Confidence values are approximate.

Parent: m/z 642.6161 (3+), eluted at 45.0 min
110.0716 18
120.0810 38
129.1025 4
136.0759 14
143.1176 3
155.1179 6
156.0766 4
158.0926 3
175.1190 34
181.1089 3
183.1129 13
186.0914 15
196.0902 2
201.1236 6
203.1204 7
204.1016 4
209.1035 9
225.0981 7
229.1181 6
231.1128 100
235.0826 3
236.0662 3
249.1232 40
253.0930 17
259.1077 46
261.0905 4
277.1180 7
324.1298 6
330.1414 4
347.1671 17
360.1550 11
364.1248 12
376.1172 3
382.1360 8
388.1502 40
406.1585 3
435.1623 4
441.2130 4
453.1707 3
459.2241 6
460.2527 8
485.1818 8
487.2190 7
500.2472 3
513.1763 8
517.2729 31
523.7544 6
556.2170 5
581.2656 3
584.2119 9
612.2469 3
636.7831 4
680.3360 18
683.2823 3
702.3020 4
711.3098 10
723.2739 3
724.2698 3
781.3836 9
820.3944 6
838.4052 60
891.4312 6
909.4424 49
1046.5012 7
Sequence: EFEVMEDHAGTYGLGDR
Confidence: very high, 99%
Elemental formula: C82H120N22O30S | Intensity explained: 73% | Bond coverage: 13 of 16 | From protein: Microtubule-associated protein tau (MAPT, P10636) | Location: 7-23
Peak labels:
m/z 175.12: y_1
m/z 347.17: y_3
m/z 460.25: y_4
m/z 517.27: y_5
m/z 680.34: y_6
m/z 781.38: y_7
m/z 838.41: y_8
m/z 909.44: y_9
m/z 1046.50: y_10
m/z 523.75: y_10^2
m/z 581.27: y_11^2
m/z 711.31: y_13^2
m/z 277.12: b_2
m/z 406.16: b_3
m/z 158.09: y_1-17
m/z 330.14: y_3-17
m/z 500.25: y_5-17
m/z 820.39: y_8-18
m/z 891.43: y_9-18
m/z 636.78: y_12-18^2
m/z 702.30: y_13-18^2
m/z 259.11: b_2-18
m/z 388.15: b_3-18
m/z 487.22: b_4-18
m/z 249.12: a_2
m/z 181.11: internal HA-28
m/z 201.12: internal EV-28
m/z 209.10: internal HA
m/z 225.10: internal DH-28
m/z 229.12: internal EV
m/z 253.09: internal DH
m/z 261.09: internal ME
m/z 324.13: internal DHA
m/z 364.12: internal EDH-18
m/z 376.12: internal MED
m/z 382.14: internal EDH
m/z 453.17: internal EDHA
m/z 513.18: internal MEDH
m/z 110.07: immonium H
m/z 120.08: immonium F
m/z 136.08: immonium Y

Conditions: The sample was prepared from Homo sapiens. Fragmentation: HCD.